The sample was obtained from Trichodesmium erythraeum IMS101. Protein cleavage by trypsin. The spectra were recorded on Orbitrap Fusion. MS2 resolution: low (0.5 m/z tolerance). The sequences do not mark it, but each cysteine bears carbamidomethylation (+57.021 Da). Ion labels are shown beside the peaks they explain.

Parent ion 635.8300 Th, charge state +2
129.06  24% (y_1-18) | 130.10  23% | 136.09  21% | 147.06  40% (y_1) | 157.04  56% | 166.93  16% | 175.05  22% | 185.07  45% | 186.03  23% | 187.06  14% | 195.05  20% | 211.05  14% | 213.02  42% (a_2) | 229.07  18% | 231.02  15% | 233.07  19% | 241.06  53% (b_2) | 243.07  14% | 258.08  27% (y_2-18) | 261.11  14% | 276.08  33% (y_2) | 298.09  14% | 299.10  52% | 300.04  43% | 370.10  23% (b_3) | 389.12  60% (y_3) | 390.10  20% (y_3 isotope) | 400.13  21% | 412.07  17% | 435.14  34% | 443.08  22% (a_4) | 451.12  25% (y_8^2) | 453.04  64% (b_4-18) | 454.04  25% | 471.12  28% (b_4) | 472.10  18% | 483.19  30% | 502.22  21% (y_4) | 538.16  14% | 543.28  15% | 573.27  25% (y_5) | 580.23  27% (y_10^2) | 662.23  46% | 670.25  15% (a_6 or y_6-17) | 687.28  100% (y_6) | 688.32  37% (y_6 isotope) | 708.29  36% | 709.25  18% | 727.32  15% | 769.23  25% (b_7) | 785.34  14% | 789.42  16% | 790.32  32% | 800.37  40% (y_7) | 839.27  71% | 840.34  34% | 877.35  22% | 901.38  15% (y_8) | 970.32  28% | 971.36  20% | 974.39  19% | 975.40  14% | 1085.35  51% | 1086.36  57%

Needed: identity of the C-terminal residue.
Residue: lysine (K).

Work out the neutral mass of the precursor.
1269.645 Da; that is (m/z − 1.00728) times 2.

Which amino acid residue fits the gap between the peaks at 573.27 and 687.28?
Taking the difference yields 114.01, in agreement with asparagine (N), residue mass 114.04.

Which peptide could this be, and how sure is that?
[Gln->pyro-Glu]-QEETINAILEK (firm)

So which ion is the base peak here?
m/z 687.28 is y_6: the last 6 residues (NAILEK), charge 1+.

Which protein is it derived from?
Peptidase-like (Tery_1892, Q114C6), residues 200 to 210.

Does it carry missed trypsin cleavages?
No missed sites.